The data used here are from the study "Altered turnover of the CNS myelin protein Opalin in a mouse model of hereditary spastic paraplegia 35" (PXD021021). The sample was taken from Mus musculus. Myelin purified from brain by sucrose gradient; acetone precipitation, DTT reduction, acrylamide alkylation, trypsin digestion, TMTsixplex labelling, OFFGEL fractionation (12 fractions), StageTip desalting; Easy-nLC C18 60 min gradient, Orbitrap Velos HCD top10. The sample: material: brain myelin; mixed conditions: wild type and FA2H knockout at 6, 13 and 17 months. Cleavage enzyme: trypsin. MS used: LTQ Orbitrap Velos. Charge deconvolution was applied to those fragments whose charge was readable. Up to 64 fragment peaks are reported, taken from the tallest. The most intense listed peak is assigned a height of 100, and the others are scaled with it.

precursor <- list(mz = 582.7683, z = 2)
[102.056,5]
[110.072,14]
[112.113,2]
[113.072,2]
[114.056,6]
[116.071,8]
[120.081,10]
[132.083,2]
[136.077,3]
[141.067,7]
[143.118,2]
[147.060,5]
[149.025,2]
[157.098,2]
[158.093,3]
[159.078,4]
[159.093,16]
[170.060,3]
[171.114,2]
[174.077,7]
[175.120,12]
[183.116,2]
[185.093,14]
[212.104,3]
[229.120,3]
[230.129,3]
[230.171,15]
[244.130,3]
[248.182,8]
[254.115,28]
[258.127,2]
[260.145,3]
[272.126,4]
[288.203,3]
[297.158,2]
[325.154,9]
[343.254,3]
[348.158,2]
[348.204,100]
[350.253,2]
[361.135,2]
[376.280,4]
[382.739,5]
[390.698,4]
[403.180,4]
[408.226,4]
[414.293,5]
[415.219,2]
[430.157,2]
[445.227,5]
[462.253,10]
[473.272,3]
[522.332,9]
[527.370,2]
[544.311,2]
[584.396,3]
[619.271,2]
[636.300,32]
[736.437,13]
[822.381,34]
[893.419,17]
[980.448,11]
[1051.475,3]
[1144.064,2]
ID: [Acetyl]-AASAWC[Propionamide]C[Propionamide]LR (confident, 99%)
PTMs: acetylation on the N-terminus, propionamide on C6 and propionamide on C7 | Elemental formula: C49H77N15O14S2 | Calculated monoisotopic mass: 1163.5216 Da | Precursor mass error: +0.4 ppm | Matched intensity: 46% | Backbone bonds with an ion: 8 of 8 | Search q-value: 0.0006 | Neutral mass: 1163.522 Da | Residues the ladder does not order: none
Annotation: 114.056: b1 | 141.067: internal AS-H2O | 157.098: a2 | 158.093: y1-NH3 | 159.078: internal AS | 159.093: immonium W | 175.120: y1 | 185.093: b2 | 230.129: internal AW-CO | 244.130: a3 | 254.115: b3-H2O | 258.127: internal AW | 272.126: b3 | 288.203: y2 | 325.154: b4-H2O | 361.135: internal WC[Propionamide] | 403.180: y5-NH3++ | 445.227: y3-NH3 | 462.253: y3 | 619.271: y4-NH3 | 636.300: y4 | 822.381: y5 | 893.419: y6 | 980.448: y7